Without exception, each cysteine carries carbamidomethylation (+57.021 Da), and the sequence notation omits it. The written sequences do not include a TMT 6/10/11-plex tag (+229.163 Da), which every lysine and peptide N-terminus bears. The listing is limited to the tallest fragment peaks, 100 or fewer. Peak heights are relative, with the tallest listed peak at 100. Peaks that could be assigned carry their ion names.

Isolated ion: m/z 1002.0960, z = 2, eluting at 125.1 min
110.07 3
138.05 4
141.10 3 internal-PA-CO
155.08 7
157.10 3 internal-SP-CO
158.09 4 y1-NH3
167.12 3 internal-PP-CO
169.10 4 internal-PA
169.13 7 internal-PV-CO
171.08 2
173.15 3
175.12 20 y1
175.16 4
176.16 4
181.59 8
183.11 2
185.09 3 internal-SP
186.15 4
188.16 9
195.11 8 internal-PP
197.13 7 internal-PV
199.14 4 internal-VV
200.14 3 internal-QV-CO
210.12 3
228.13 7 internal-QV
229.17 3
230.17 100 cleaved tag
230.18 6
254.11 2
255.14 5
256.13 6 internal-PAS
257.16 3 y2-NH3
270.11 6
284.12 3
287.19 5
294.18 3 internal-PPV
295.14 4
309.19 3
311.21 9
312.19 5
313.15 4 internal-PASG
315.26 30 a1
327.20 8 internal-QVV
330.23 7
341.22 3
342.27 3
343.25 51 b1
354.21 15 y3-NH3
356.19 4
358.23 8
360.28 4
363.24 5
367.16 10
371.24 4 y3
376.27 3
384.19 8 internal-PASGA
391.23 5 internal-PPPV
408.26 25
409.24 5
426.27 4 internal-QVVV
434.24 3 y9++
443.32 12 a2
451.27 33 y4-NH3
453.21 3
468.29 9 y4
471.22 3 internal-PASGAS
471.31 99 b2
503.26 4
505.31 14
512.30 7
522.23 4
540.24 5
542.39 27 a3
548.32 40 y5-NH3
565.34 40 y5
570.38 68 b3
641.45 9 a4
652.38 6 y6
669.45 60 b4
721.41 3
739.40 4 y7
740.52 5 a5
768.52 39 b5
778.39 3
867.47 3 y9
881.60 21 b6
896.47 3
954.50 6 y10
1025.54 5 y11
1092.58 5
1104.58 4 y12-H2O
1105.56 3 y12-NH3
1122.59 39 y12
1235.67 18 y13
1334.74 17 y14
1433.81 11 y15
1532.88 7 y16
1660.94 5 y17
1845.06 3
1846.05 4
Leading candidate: IQVVVLPASGASSPPPVR
Estimated confidence: very strong, 99%
Molecular formula: C88[13C]4H156N23[15N]O25; Monoisotopic mass: 2002.1778 Da; Error: -0.2 ppm; Bond coverage: 15 of 17; Observed mass: 2002.177 Da; Stretches of unproven order: G10-A11, P16-V17

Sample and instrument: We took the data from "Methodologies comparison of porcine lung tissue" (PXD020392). Sample from Sus scrofa domesticus. Recorded for this sample: material: lung tissue; tmt mix: control and hydrogen sulfide inhalation lung samples; fraction: fraction 4. The peptides result from digestion with trypsin. These are HCD spectra acquired on Orbitrap Fusion Lumos.